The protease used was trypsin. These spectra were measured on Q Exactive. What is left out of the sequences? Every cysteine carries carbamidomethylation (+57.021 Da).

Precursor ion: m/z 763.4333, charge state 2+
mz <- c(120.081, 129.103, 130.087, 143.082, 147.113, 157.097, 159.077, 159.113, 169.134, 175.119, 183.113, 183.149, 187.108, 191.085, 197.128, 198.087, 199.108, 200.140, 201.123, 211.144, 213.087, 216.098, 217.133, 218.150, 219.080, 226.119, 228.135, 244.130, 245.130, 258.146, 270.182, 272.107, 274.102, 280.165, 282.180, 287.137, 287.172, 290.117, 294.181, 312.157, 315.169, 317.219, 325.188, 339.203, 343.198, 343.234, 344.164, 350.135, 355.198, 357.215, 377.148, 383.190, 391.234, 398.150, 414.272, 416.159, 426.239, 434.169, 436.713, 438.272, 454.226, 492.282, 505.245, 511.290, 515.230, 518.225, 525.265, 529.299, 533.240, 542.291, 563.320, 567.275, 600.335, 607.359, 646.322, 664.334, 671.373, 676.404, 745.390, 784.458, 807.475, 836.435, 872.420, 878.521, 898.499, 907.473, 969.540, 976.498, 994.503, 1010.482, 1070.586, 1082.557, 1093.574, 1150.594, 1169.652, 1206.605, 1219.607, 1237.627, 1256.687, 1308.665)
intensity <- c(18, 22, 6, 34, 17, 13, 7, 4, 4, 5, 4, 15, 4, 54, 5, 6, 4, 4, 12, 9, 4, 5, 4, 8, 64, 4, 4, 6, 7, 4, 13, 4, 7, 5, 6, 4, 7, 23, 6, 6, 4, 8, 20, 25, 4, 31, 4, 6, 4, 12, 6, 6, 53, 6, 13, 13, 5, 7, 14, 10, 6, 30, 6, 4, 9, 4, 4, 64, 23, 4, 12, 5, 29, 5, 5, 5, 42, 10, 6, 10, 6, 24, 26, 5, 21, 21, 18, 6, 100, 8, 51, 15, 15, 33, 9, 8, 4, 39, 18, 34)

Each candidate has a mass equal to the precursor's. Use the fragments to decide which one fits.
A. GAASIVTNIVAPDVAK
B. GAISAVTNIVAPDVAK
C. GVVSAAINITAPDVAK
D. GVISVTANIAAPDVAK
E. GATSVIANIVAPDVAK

Answer: D
Matches (b and y ions) = 7 for A, 6 for B, 8 for C, 15 for D and 6 for E.

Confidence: 99%
Ion assignments: 129.103 (a2); 130.087 (y1-NH3); 147.113 (y1); 157.097 (b2); 200.140 (y2-H2O); 201.123 (y2-NH3); 218.150 (y2); 270.182 (b3); 287.137 (int. TAN); 312.157 (int. PDV); 317.219 (y3); 339.203 (b4-H2O); 357.215 (b4); 383.190 (int. APDV); 438.272 (b5-H2O); 511.290 (y5-H2O); 529.299 (y5); 600.335 (y6); 671.373 (y7); 784.458 (y8); 898.499 (y9); 969.540 (y10); 1070.586 (y11); 1169.652 (y12); 1256.687 (y13)
Further peaks fit a co-eluting peptide: SMASGVSACLATPFK, charge 2, m/z 763.87; its peaks: 219.080 (b2); 290.117 (b3); 294.181 (y2); 377.148 (b4); 391.234 (y3); 434.169 (b5); 492.282 (y4); 533.240 (b6); 563.320 (y5); 676.404 (y6); 836.435 (y7); 907.473 (y8); 994.503 (y9); 1093.574 (y10); 1150.594 (y11); 1237.627 (y12); 1308.665 (y13)